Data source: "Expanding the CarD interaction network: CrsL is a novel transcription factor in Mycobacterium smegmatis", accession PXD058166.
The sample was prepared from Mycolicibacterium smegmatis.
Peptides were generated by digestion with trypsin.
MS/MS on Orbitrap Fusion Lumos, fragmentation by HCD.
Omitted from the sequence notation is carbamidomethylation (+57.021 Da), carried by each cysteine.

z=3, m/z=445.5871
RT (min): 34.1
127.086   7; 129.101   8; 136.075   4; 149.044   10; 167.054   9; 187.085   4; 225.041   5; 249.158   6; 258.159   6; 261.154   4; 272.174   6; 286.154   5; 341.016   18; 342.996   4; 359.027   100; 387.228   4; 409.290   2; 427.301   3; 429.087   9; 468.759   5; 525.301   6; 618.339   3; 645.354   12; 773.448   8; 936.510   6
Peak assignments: {"261.154": "y3 +GGK", "645.354": "y7", "773.448": "y8 +K", "387.228": "y8^2+", "936.510": "y9 +Y", "468.759": "y9^2+", "525.301": "y10^2+ +I", "618.339": "y11^2+ +W", "286.154": "b2 +VW", "129.101": "y1-H2O", "258.159": "a2", "136.075": "imm. Y"}
Proposed sequence: VWIYKGDIVGGK - 99%
Modified residues: none
Monoisotopic mass: 1333.7394 Da
Mass error: +0.0 ppm
Share of listed intensity explained: 28%
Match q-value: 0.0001
Taxon: Mycolicibacterium smegmatis
Stretches of unproven order: G6-V9, G10-K12